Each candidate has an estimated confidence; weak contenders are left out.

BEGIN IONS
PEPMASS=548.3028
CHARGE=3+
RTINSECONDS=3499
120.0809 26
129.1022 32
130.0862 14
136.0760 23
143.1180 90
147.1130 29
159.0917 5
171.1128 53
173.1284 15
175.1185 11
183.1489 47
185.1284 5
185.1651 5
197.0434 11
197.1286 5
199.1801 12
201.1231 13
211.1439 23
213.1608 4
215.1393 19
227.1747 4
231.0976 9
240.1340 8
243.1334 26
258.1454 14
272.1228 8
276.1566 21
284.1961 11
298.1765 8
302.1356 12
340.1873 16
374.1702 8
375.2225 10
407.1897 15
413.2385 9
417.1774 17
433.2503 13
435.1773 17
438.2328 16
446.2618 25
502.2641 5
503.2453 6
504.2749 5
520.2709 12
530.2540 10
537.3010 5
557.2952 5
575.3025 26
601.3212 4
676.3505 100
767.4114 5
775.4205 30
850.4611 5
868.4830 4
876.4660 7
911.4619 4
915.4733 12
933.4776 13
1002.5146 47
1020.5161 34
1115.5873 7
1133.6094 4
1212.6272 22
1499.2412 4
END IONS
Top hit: AVLEPLSGTVTEAVEK, 0.99
Modified residues: none
Elemental formula: C72H123N17O26
Theoretical neutral mass: 1641.8825 Da
Precursor mass error: +2.5 ppm
Cleavages seen: 14 of 15
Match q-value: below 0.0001
From protein: Transport protein USO1 (SMACR_09359, A0A8S8ZFR5)
Organism: Sordaria macrospora
Order not shown by the fragments: A1-V2
Explained peaks: y_6 = 676.3505, a_2 = 143.1180, b_2 = 171.1128, y_10-18 = 1002.5146, internal PL-28 = 183.1489, y_10 = 1020.5161, y_1-18 = 129.1022, y_7 = 775.4205, y_1 = 147.1130, y_5 = 575.3025, internal LE = 243.1334, y_4 = 446.2618, internal PL = 211.1439, y_2 = 276.1566, internal LE-28 = 215.1393, internal LEP = 340.1873, internal LS-28 = 173.1284, y_2-18 = 258.1454, y_1-17 = 130.0862, internal LS = 201.1231, y_9 = 933.4776, internal TEA = 302.1356, y_9-18 = 915.4733, b_3 = 284.1961, y_3 = 375.2225, b_4 = 413.2385, internal TE = 231.0976, internal PLS = 298.1765, y_11-18 = 1115.5873, y_8 = 876.4660, b_9-18 = 850.4611, internal VL-28 = 185.1651, y_5-18 = 557.2952, b_9 = 868.4830, y_11 = 1133.6094, internal VL = 213.1608

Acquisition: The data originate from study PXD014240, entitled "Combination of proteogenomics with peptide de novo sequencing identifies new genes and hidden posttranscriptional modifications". Sample species: Sordaria macrospora. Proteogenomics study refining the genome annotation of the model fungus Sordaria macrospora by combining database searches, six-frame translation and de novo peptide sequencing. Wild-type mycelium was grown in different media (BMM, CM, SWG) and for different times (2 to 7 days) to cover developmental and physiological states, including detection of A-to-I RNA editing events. Sample details: strain: R19027 (wild type); genotype: wild type; genome: PRJNA391581; material: mycelium; time: 7 days; medium: BMM liquid medium; method: trypsin digestion, pH 8. Proteolysis: trypsin.